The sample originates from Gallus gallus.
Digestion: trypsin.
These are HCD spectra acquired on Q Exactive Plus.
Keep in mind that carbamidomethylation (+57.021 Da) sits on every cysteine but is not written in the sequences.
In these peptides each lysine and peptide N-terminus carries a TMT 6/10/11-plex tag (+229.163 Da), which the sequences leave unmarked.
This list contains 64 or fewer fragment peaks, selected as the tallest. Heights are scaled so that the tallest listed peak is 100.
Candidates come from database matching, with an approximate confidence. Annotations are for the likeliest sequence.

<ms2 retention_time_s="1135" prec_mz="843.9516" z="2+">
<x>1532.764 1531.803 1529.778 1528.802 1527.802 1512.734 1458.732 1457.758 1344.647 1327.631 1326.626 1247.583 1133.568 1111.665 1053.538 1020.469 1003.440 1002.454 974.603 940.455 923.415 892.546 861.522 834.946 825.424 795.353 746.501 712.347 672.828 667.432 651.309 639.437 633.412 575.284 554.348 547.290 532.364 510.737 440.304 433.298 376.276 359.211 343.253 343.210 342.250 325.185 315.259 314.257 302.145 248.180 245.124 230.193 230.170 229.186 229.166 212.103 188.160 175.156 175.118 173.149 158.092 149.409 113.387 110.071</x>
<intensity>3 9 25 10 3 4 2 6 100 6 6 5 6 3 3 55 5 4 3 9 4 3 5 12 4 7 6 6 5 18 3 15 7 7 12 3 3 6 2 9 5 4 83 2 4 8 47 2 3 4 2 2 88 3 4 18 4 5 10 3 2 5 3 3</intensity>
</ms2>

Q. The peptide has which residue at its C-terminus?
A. Arginine (R)

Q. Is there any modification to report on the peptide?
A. No modification to report.

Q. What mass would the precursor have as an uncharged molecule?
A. (m/z − 1.00728) × 2 = 1685.889 Da.

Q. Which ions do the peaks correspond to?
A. 158.092: y1-NH3, 175.118: y1, 212.103: int. PN, 230.170: whole tag, 245.124: y2-NH3, 302.145: y3-NH3, 315.259: a1, 325.185: int. PNL, 343.253: b1, 440.304: b2, 510.737: y11^2, 554.348: b3, 639.437: a4, 651.309: y7, 667.432: b4, 672.828: y14^2, 795.353: y9, 834.946: precursor-H2O^2, 892.546: b6, 923.415: y10, 1002.454: y11-H2O, 1003.440: y11-NH3, 1020.469: y11, 1247.583: y13, 1326.626: y14-H2O, 1327.631: y14-NH3, 1344.647: y14

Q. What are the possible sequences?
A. LPNLPQGSSSSAGSR
Confidence: 0.99
Alternatives: none close

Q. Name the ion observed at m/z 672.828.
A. m/z 672.828 is due to y14^2, that is, the last 14 residues (PNLPQGSSSSAGSR), charge 2+.